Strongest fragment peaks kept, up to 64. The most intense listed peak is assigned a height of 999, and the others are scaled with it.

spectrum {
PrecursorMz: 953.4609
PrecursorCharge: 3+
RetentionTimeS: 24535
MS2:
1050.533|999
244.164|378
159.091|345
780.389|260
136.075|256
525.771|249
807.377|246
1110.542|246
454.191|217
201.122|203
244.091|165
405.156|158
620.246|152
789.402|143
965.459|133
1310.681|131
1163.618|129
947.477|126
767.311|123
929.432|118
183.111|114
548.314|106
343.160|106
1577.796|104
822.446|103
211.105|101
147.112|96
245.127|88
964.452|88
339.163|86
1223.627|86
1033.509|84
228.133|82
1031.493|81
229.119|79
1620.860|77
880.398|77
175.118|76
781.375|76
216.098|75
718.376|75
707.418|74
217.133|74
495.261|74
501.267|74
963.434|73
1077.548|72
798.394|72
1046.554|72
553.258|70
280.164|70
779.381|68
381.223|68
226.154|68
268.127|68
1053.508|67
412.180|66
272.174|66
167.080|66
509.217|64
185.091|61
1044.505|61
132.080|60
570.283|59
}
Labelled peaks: y1 +K 147.112, y2 +P 244.164, y3 +H 381.223, y4 +N 495.261, y6 +VI 707.418, y7 +D 822.446, y9 +PM 1050.533, y9++ 525.771, y10 +I 1163.618, y11 +F 1310.681, y16++ 965.459, b2 +EV 229.119, b8 798.394, b9 +M 929.432, y2-H2O 226.154, y9-NH3 1033.509, b2-H2O 211.105, b3-H2O 268.127, b4-H2O 339.163, b5-H2O 454.191, b8-H2O 780.389, b8-NH3 781.375, a2 201.122, internal SQ 216.098, internal PF-CO 217.133, internal LN 228.133, internal GAD 244.091, internal PF 245.127, internal DLN 343.160, internal PFC[+57.0215] 405.156, internal PFC[+57.0215]SQ 620.246, internal PFC[+57.0215]SQF 767.311
Peptide: EVGADLNVMPFC[+57.0215]SQFIPMDVINHPK
Chance of being right: 99%
PTMs: carbamidomethylation on C12
Elemental formula: C127H196N32O37S3
Calculated monoisotopic mass: 2857.3601 Da
Precursor error: +0.3 ppm
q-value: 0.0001
Source protein: 10-formyltetrahydrofolate dehydrogenase (TRIADDRAFT_37496, B3RUH8)
Precursor neutral mass: 2857.361 Da
Residues the ladder does not order: E1-V2, G3-V8, P10-Q14, P17-M18, V20-I21

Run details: Sampled organism(s): Trichoplax sp. H2. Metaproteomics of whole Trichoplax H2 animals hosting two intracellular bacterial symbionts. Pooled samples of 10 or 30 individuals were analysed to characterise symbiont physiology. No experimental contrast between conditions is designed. The sample: material: whole animals. The peptides result from digestion with trypsin. The mass spectrometer used was Q Exactive, with HCD as the fragmentation method.